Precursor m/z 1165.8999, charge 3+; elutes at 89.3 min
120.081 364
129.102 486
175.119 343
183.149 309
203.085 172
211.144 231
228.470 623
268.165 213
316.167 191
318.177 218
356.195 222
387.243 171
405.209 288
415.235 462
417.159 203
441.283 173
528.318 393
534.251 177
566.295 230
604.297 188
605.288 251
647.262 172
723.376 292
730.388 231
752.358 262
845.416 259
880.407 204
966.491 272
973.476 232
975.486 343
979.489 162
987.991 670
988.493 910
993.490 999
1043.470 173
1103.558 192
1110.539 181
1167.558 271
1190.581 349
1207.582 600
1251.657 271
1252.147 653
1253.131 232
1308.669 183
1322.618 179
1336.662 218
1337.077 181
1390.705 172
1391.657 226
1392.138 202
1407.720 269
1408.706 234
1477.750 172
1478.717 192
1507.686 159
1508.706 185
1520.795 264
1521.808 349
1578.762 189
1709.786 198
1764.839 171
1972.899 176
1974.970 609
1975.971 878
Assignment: AGGLGLNLQSADTVIIFDSDWN(+0.98)PHQDLQAQDR
Confidence: very likely
Chemical formula: C151H231N43O53
Mass error: +2.2 ppm
Bond coverage: 10 of 31
Source protein: SWI/SNF-related matrix-associated actin-dependent regulator of chromatin subfamily A member 4 (SMARCA4, P51532)
Order taken from the database: A1-G5, L6-I15, I16-D20, L27-D31
Peak assignments: y1 at 175.119, y6 at 730.388, y7 at 845.416, y8 at 973.476, y9 at 1110.539, y10 at 1207.582, y10 2+ at 604.297, y11 at 1322.618, y12 at 1508.706, y17 2+ at 1043.470, b5 at 356.195, y24-H2O 2+ at 1391.657, y24-NH3 2+ at 1392.138, b7-NH3 at 566.295, F immonium at 120.081

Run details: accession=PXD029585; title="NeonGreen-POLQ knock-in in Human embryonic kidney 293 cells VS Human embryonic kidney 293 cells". Biological source: Homo sapiens. Sample conditions: strain: HEK-293T; material: nuclear extract; extract: mNeonGreen-Trap immunoprecipitation. Proteolytic enzyme: trypsin. Fragmentation: HCD; instrument: Orbitrap Exploris 480.